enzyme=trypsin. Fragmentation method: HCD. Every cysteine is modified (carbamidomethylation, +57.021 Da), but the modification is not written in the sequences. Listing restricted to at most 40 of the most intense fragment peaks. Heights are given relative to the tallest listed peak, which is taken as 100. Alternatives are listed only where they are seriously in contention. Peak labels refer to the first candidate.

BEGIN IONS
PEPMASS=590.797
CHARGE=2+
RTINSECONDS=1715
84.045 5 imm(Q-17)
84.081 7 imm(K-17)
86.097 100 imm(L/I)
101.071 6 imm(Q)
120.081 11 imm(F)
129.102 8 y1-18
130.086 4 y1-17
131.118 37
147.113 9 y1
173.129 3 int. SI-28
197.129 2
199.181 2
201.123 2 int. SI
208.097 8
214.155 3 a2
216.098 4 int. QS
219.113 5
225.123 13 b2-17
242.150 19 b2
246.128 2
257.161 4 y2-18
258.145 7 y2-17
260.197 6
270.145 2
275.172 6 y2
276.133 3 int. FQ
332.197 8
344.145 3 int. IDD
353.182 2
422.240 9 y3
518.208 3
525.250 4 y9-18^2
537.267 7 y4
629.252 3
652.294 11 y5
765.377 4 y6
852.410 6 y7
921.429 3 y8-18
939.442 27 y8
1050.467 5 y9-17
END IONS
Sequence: LQSSIDDFQK
Posterior probability: 99%
Could also be: -
Modified residues: none
Formula: C51H81N13O19
Calculated monoisotopic mass: 1179.5772 Da
Cleavages seen: 8 of 9
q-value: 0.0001